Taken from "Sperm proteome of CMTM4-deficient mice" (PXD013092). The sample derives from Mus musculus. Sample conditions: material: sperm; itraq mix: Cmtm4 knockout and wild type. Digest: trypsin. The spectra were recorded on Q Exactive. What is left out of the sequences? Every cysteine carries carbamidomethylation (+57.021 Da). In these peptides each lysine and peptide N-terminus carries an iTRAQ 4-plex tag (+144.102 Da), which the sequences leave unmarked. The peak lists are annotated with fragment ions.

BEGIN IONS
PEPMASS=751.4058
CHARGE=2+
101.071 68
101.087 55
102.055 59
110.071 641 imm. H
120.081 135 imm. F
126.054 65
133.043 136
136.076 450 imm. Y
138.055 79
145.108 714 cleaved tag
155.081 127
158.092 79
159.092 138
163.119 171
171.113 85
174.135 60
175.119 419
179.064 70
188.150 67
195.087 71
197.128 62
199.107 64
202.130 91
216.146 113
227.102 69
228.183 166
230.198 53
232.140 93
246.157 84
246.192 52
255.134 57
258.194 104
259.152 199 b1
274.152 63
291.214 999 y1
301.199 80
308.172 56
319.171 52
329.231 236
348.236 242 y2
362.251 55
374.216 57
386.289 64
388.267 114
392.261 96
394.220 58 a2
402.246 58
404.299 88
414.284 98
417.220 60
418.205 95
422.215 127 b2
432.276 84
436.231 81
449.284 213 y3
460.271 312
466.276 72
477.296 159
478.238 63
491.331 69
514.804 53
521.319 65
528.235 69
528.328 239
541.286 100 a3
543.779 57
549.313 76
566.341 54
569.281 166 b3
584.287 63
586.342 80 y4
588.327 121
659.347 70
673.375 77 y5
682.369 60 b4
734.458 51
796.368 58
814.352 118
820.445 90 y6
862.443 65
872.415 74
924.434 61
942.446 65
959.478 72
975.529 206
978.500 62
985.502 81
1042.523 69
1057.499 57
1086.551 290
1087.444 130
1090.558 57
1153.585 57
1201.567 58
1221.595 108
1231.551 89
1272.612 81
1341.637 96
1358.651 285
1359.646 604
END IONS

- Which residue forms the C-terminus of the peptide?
  Lysine (K)

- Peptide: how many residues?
  It has 10 residues.

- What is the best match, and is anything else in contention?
  1. NYFLFSHTGK, probability 0.99

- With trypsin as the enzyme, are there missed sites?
  Count: 0.

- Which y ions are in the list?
  y1, y2, y3, y4, y5 and y6.

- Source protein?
  Prostate and testis expressed 5 (Pate5, Q9D262), residues 58 to 67.